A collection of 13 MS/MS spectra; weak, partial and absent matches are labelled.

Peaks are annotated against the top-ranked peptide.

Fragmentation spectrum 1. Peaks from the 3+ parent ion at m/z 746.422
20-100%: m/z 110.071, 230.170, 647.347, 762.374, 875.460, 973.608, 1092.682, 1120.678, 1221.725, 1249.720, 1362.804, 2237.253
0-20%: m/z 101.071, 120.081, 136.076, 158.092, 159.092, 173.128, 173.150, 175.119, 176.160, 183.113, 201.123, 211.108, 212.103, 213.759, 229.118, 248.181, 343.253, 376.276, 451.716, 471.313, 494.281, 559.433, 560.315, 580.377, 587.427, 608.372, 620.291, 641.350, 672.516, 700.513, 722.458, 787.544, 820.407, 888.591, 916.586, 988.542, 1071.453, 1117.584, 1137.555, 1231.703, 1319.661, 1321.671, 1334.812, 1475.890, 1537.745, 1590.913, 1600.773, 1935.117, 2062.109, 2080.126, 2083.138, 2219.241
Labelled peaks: 175.119 [y1 +R], 560.315 [y5], 647.347 [y6 +S], 762.374 [y7 +N(+0.98)], 875.460 [y8 +L], 988.542 [y9 +L], 1117.584 [y10 +E], 1321.671 [y12 +GF], 1537.745 [y14 +SE], 587.427 [b1 +(+229.16)-K(+229.16)], 700.513 [b2 +I], 787.544 [b3 +S], 916.586 [b4 +E], 973.608 [b5 +G], 1120.678 [b6 +F], 1249.720 [b7 +E], 1362.804 [b8 +L], 1475.890 [b9 +L], 1590.913 [b10 +N(+0.98)], 158.092 [y1-NH3], 1231.703 [b7-H2O], 559.433 [a1], 672.516 [a2], 888.591 [a4], 1092.682 [a6], 1221.725 [a7], 1334.812 [a8], 2237.253 [precursor], 173.128 [int(IS-CO)], 183.113 [int(IS-H2O)], 201.123 [int(IS)], 229.118 [int(LN(+0.98))], 101.071 [immonium Q], 120.081 [immonium F], 230.170 [cleaved tag]
Leading candidate: (+229.16)-K(+229.16)ISEGFELLN(+0.98)SGQSIR [99%]
Chemical formula: C93[13C]8H167N23[15N]2O31; Source protein: All-trans-retinol dehydrogenase [NAD(+)] ADH7 (ADH7, P40394); Location: 366-381; Protein's organism: Homo sapiens; Neutral mass: 2236.244 Da

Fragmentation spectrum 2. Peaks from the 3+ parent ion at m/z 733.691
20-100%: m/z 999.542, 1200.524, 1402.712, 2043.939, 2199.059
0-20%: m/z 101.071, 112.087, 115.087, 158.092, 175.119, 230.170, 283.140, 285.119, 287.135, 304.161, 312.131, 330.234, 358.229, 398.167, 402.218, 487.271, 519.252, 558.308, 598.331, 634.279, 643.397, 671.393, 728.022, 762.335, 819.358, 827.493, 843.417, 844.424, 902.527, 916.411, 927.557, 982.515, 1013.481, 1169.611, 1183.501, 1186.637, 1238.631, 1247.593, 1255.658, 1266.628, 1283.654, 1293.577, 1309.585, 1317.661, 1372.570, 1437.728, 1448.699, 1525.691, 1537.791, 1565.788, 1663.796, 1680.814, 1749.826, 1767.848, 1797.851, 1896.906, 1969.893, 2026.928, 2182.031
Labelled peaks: 175.119 [y1 +R], 304.161 [y2 +E], 519.252 [y4 +SQ], 634.279 [y5 +D], 762.335 [y6 +Q], 819.358 [y7 +G], 916.411 [y8 +P], 1200.524 [y11 +P(+15.99)GN], 1372.570 [y13 +GD], 1797.851 [y17], 402.218 [b2 +(+229.16)-GD], 558.308 [b4 +VG], 671.393 [b5 +I], 827.493 [b6 +R], 999.542 [b8 +GD], 1169.611 [b10 +P(+15.99)G], 1283.654 [b11 +N], 1437.728 [b13 +PG], 1565.788 [b14 +Q], 1680.814 [b15 +D], 1767.848 [b16 +S], 158.092 [y1-NH3], 287.135 [y2-NH3], 1183.501 [y11-NH3], 982.515 [b8-NH3], 1266.628 [b11-NH3], 1663.796 [b15-NH3], 1749.826 [b16-H2O], 643.397 [a5], 1255.658 [a11], 1537.791 [a14], 728.022 [precursor-NH3+++], 2199.059 [precursor], 283.140 [int(PGQ)], 285.119 [int(P(+15.99)GN)], 398.167 [int(PGQD)], 101.071 [immonium Q], 112.087 [immonium R-NH3], 230.170 [cleaved tag]
Leading candidate: (+229.16)-GDVGIRGDP(+15.99)GNPGQDSQER [75%] or something unlisted [25%]
Neutral mass: 2198.051 Da

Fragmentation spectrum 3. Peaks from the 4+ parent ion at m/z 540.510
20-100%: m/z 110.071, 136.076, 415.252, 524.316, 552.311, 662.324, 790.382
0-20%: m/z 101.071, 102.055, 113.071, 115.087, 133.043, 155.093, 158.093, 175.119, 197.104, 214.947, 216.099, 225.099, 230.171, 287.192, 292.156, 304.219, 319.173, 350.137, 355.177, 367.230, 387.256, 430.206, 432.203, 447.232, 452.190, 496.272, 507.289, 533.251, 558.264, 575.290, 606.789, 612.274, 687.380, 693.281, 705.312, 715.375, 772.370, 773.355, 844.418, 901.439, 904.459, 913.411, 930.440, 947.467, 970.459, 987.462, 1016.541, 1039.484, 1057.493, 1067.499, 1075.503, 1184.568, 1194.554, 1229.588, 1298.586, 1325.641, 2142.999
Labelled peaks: 175.119 [y1 +R], 319.173 [y3 +GS], 447.232 [y4 +Q], 575.290 [y5 +Q], 662.324 [y6 +S], 947.467 [y8 +RQ(+0.98)], 287.192 [b1 +(+229.16)-G], 415.252 [b2 +Q], 552.311 [b3 +H], 715.375 [b4 +Y], 844.418 [b5 +E], 901.439 [b6 +G], 1075.503 [b8 +SS], 606.789 [b9++ +H], 158.093 [y1-NH3], 430.206 [y4-NH3], 558.264 [y5-NH3], 773.355 [y7-H2O], 930.440 [y8-NH3], 1067.499 [y9-NH3], 1298.586 [y12-NH3], 970.459 [b7-H2O], 1057.493 [b8-H2O], 1194.554 [b9-H2O], 387.256 [a2], 524.316 [a3], 687.380 [a4], 197.104 [int(SH-CO)], 216.099 [int(SQ)], 225.099 [int(SH)], 350.137 [int(YEG)], 101.071 [immonium Q], 102.055 [immonium E], 110.071 [immonium H], 136.076 [immonium Y], 230.171 [cleaved tag]
Leading candidate: (+229.16)-GQHYEGSSHRQ(+0.98)SQQGSR [90%]
Chemical formula: C84[13C]4H136N31[15N]O32; Source protein: Cornulin (CRNN, Q9UBG3); Location: 129-145; Protein's organism: Homo sapiens; Neutral mass: 2158.011 Da

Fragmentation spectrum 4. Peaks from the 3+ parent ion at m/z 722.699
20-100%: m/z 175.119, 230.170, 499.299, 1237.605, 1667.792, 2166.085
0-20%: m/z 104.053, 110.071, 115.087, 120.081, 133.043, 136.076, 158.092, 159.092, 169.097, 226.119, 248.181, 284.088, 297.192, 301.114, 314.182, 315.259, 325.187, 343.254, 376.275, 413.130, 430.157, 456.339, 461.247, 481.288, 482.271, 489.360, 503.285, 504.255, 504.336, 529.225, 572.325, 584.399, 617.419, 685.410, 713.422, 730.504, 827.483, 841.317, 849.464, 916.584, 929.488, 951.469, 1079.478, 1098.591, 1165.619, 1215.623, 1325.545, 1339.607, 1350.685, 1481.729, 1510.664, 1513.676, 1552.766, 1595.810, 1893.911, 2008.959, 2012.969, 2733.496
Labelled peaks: 175.119 [y1 +R], 499.299 [y5], 929.488 [y9], 343.254 [b1 +(+229.16)-I], 456.339 [b2 +L], 584.399 [b3 +Q], 849.464 [b5 +QD(+21.98)], 1237.605 [b8 +WSD], 1350.685 [b9 +L], 1481.729 [b10 +M], 1552.766 [b11 +A], 1667.792 [b12 +D], 158.092 [y1-NH3], 314.182 [y3-NH3], 482.271 [y5-NH3], 315.259 [a1], 2166.085 [precursor], 169.097 [int(PA)], 226.119 [int(PAG)], 325.187 [int(PAGV)], 104.053 [immonium M], 159.092 [immonium W], 230.170 [cleaved tag]
Leading candidate: (+229.16)-ILQQDWSDLMADPAGVR with a sodium ion in place of a proton (+21.982 Da) (unlocalised) [90%]
Neutral mass: 2165.075 Da

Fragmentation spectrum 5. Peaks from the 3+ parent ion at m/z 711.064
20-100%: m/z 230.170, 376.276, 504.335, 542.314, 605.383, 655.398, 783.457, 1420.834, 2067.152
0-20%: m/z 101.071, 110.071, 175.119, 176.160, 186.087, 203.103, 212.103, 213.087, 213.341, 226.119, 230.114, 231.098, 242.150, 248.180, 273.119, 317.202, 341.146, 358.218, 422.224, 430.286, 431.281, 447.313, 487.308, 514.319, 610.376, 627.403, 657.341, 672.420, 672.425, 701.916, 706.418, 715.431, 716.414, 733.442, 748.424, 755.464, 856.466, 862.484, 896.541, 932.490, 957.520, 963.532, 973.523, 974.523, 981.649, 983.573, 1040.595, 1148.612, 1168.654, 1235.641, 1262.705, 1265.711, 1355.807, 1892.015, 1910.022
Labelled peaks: 376.276 [y1 +K(+229.16)], 504.335 [y2 +Q], 605.383 [y3 +T], 733.442 [y4 +Q], 862.484 [y5 +E], 963.532 [y6 +T], 1148.612 [y8 +GQ], 1235.641 [y9 +S], 317.202 [b1 +(+229.16)-S], 542.314 [b3 +PQ], 655.398 [b4 +I], 783.457 [b5 +Q], 896.541 [b6 +L], 983.573 [b7 +S], 1040.595 [b8 +G], 1168.654 [b9 +Q], 487.308 [y2-NH3], 715.431 [y4-H2O], 716.414 [y4-NH3], 358.218 [y4-H2O++], 514.319 [a3], 627.403 [a4], 755.464 [a5], 186.087 [int(GQ)], 203.103 [int(TE-CO)], 212.103 [int(QT-H2O)], 213.087 [int(TE-H2O)], 226.119 [int(PQ)], 230.114 [int(QT)], 231.098 [int(TE)], 242.150 [int(QI)], 273.119 [int(SGQ)], 101.071 [immonium Q], 230.170 [cleaved tag]
Leading candidate: (+229.16)-SPQIQLSGQTEQTQK(+229.16) [99%]
Chemical formula: C85[13C]8H157N23[15N]2O31; Source protein: Cornulin (CRNN, Q9UBG3); Location: 180-194; Protein's organism: Homo sapiens; Neutral mass: 2130.170 Da

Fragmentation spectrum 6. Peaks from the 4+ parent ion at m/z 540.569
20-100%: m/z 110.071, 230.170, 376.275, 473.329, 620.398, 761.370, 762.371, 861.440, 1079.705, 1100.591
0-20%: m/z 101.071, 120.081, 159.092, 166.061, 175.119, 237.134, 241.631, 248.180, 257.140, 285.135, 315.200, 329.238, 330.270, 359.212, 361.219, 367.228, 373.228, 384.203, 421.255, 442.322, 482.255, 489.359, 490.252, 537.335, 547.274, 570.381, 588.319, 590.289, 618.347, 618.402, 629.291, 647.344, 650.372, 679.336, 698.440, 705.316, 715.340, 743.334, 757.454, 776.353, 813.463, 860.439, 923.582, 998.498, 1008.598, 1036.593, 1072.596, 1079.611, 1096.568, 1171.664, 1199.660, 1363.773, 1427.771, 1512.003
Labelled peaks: 376.275 [y1 +K(+229.16)], 489.359 [y2 +L], 618.402 [y3 +E], 367.228 [b1 +(+229.16)-H], 482.255 [b2 +D], 241.631 [b2++], 629.291 [b3 +M(+15.99)], 743.334 [b4 +N], 1100.591 [b5 +K(+229.16)], 1199.660 [b6 +V], 1427.771 [b8 +LD], 679.336 [b4-CH4SO], 1036.593 [b5-CH4SO], 1363.773 [b8-CH4SO], 715.340 [a4], 1072.596 [a5], 1171.664 [a6], 110.071 [immonium H], 230.170 [cleaved tag]
Leading candidate: (+229.16)-HDM(+15.99)NK(+229.16)VLDLELK(+229.16) selected as M+1 [99%]
Chemical formula: C87[13C]12H167N20[15N]3O27S; Source protein: Annexin A1 (ANXA1, P04083); Location: 246-257; Protein's organism: Homo sapiens; Neutral mass: 2158.247 Da (M+1 peak)

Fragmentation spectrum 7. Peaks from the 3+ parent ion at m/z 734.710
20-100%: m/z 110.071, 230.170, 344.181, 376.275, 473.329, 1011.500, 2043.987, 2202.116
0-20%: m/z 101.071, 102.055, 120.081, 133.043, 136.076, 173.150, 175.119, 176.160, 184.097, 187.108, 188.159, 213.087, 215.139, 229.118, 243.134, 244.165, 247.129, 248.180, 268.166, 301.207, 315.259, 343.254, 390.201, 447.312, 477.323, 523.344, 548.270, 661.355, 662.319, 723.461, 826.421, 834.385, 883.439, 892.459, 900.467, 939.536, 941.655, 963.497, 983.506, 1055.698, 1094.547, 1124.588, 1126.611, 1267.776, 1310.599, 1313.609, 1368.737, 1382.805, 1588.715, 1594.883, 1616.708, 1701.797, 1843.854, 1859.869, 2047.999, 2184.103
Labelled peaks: 376.275 [y1 +K(+229.16)], 473.329 [y2 +P], 1368.737 [y10], 1859.869 [y14], 343.254 [b1 +(+229.16)-I], 834.385 [b5], 1616.708 [b12], 315.259 [a1], 1588.715 [a12], 2202.116 [precursor], 102.055 [immonium E], 133.043 [immonium C(cam)], 230.170 [cleaved tag]
Leading candidate: (+229.16)-IC(+57.02)SEDIEC(+57.02)SGLTIPK(+229.16), carrying a sodium ion in place of a proton (+21.982 Da) at an undetermined site [35%] or something unlisted [65%]
Neutral mass: 2201.108 Da

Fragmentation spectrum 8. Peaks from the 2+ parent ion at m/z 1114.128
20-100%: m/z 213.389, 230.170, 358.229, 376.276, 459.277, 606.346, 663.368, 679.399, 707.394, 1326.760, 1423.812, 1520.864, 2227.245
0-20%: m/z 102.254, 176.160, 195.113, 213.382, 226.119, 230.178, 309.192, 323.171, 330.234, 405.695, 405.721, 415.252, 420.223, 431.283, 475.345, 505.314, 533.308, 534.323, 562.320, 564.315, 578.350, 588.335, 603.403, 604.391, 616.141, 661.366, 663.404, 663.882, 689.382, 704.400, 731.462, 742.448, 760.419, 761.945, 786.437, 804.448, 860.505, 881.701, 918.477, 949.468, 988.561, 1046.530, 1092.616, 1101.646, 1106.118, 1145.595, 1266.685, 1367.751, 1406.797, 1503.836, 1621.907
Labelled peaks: 376.276 [y1 +K(+229.16)], 475.345 [y2 +V], 603.403 [y3 +Q], 731.462 [y4 +Q], 860.505 [y5 +Q(+0.98)], 988.561 [y6 +Q], 1101.646 [y7 +L], 1326.760 [y9 +PQ], 663.882 [y9++], 1423.812 [y10 +P], 1520.864 [y11 +P], 1621.907 [y12 +T], 358.229 [b1 +(+229.16)-Q], 459.277 [b2 +T], 606.346 [b3 +F], 707.394 [b4 +T], 804.448 [b5 +P], 1367.751 [b10], 1406.797 [y10-NH3], 1503.836 [y11-NH3], 588.335 [b3-H2O], 689.382 [b4-H2O], 786.437 [b5-H2O], 330.234 [a1], 431.283 [a2], 578.350 [a3], 679.399 [a4], 2227.245 [precursor], 195.113 [int(PP)], 226.119 [int(PQ)], 323.171 [int(PPQ)], 420.223 [int(PPPQ)], 533.308 [int(PPPQL)], 564.315 [int(PPQLQ)], 661.366 [int(PPPQLQ)], 230.170 [cleaved tag]
Leading candidate: (+229.16)-QTFTPPPQLQQ(+0.98)QQVK(+229.16) [98%]
Chemical formula: C95[13C]8H165N23[15N]2O29; Source protein: Small proline-rich protein 3 (SPRR3, Q9UBC9); Location: 8-22; Protein's organism: Homo sapiens; Neutral mass: 2226.241 Da

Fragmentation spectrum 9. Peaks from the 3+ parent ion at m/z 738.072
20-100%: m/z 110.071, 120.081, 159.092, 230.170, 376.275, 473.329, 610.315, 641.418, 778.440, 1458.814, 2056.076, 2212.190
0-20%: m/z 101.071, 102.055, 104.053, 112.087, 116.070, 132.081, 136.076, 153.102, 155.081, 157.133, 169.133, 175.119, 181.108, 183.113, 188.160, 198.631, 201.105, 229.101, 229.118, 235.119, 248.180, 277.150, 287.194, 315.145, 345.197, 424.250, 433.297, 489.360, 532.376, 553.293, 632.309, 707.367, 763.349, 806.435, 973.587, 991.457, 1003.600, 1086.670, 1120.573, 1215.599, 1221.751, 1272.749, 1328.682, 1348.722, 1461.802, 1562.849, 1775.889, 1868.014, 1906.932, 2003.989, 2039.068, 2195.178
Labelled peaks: 175.119 [y1 +R], 1221.751 [y8], 1868.014 [y14], 345.197 [b1 +(+229.16)-N(+0.98)], 632.309 [b4 +ASE], 763.349 [b5 +M], 991.457 [b7 +ID], 1348.722 [b8 +K(+229.16)], 1461.802 [b9 +L], 1562.849 [b10 +T], 2212.190 [precursor], 102.055 [immonium E], 104.053 [immonium M], 112.087 [immonium R-NH3], 120.081 [immonium F], 230.170 [cleaved tag]
Leading candidate: (+229.16)-N(+0.98)ASEMIDK(+229.16)LTLTFNR [65%] or something unlisted [35%]
Neutral mass: 2211.194 Da

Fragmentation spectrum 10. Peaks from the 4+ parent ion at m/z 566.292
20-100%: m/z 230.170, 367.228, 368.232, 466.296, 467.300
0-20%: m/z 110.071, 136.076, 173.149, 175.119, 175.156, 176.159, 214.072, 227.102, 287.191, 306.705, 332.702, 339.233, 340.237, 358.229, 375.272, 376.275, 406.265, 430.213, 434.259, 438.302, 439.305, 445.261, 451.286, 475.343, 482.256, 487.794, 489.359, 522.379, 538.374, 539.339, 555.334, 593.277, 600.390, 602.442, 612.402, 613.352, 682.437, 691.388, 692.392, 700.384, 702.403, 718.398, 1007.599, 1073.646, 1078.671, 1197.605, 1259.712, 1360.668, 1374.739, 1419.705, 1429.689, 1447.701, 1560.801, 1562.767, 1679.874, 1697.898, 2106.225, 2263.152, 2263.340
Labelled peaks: 376.275 [y1 +K(+229.16)], 539.339 [y2 +Y], 702.403 [y3 +Y], 1562.767 [y10], 358.229 [b1 +(+229.16)-Q], 445.261 [b2 +S], 613.352 [b4 +PA], 700.384 [b5 +S], 1197.605 [b9], 1360.668 [b10 +Y], 1447.701 [b11 +S], 1429.689 [b11-H2O], 1419.705 [a11], 136.076 [immonium Y], 230.170 [cleaved tag]
Leading candidate: (+229.16)-QSPASPERDYSP(+15.99)YYK(+229.16) [40%] or something unlisted [60%]
Neutral mass: 2261.139 Da

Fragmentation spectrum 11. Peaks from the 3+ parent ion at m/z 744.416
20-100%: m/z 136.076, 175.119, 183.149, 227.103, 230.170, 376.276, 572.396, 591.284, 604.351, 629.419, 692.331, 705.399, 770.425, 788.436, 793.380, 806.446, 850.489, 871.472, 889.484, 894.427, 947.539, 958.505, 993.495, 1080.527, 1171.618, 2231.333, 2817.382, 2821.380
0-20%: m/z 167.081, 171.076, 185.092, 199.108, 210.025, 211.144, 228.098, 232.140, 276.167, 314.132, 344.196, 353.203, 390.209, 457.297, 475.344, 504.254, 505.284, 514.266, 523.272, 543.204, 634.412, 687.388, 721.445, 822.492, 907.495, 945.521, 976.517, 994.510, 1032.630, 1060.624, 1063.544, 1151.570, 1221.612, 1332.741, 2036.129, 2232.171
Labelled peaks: 376.276 [y1 +K(+229.16)], 475.344 [y2 +V], 572.396 [y3 +P], 629.419 [y4 +G], 945.521 [y7 +SND], 1171.618 [y9 +PE], 634.412 [b3 +YLK(+229.16)], 721.445 [b4 +S], 850.489 [b5 +E], 947.539 [b6 +P], 1060.624 [b7 +I], 822.492 [a5], 1032.630 [a7], 543.204 [int(PESND)], 136.076 [immonium Y], 230.170 [cleaved tag]
Leading candidate: YLK(+229.16)SEPIPESNDGPVK(+229.16) [99%]
Chemical formula: C95[13C]8H165N21[15N]2O31; Source protein: Protein disulfide-isomerase A3 (PDIA3, P30101); Location: 364-379; Protein's organism: Homo sapiens; Neutral mass: 2230.226 Da

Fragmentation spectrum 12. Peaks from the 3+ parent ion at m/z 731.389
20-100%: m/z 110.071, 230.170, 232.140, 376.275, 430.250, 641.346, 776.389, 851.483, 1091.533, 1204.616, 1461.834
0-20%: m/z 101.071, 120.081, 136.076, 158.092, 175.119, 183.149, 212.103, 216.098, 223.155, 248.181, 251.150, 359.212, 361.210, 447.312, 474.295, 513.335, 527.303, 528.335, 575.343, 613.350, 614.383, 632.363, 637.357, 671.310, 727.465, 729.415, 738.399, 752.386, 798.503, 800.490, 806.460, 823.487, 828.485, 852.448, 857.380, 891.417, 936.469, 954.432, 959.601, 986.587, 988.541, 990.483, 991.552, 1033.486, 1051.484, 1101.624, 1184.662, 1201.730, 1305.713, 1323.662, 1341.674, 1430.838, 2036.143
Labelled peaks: 175.119 [y1 +R], 232.140 [y2 +G], 776.389 [y7], 891.417 [y8 +D], 990.483 [y9 +V], 1091.533 [y10 +T], 1204.616 [y11 +L], 1341.674 [y12 +H], 359.212 [b1 +(+229.16)-E], 430.250 [b2 +A], 527.303 [b3 +P], 641.346 [b4 +N], 738.399 [b5 +P], 851.483 [b6 +I], 988.541 [b7 +H], 1101.624 [b8 +L], 158.092 [y1-NH3], 1323.662 [y12-H2O], 1184.662 [b9-H2O], 613.350 [a4], 823.487 [a6], 212.103 [int(PN)], 223.155 [int(IH-CO)], 251.150 [int(IH)], 101.071 [immonium Q], 110.071 [immonium H], 230.170 [cleaved tag]
Leading candidate: (+229.16)-EAPNPIHLTVDTSLQN(+0.98)GR [98%]
Chemical formula: C91[13C]4H155N26[15N]O32; Source protein: Eukaryotic translation initiation factor 3 subunit F (EIF3F, O00303); Location: 193-210; Protein's organism: Homo sapiens; Neutral mass: 2191.145 Da

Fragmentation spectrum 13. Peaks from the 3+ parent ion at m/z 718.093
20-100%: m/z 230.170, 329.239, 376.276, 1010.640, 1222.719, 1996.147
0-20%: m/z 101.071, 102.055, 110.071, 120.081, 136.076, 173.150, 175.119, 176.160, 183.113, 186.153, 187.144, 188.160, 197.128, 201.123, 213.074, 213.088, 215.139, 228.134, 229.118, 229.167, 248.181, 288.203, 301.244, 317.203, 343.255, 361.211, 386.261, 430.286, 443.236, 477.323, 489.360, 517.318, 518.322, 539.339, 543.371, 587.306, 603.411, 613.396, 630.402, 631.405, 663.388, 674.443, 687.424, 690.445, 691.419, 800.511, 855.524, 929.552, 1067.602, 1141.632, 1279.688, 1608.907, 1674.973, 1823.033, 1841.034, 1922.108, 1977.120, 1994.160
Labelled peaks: 376.276 [y1 +K(+229.16)], 539.339 [y2 +Y], 1010.640 [y4 +NK(+229.16)], 1222.719 [y6 +PD], 1608.907 [y10], 1823.033 [y12 +TI], 329.239 [b1 +(+229.16)-V], 430.286 [b2 +T], 543.371 [b3 +I], 630.402 [b4 +S], 687.424 [b5 +G], 800.511 [b6 +L], 929.552 [b7 +E], 1141.632 [b9 +PD], 301.244 [a1], 102.055 [immonium E], 136.076 [immonium Y], 230.170 [cleaved tag], 631.405 [b4 13C]
Leading candidate: (+229.16)-VTISGLEPDNK(+229.16)YK(+229.16) selected as M+1 [99%]
Chemical formula: C89[13C]12H166N19[15N]3O28; Source protein: Tenascin-X (TNXB, P22105); Location: 2356-2368; Protein's organism: Homo sapiens; Neutral mass: 2151.257 Da (M+1 peak)

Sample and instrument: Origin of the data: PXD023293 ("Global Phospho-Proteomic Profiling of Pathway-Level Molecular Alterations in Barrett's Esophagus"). The sample derives from Homo sapiens. Protease: trypsin. Data acquired on Q Exactive HF-X. These are deconvoluted peaks, so an ion of higher charge, the precursor included, can appear at its 1+ m/z.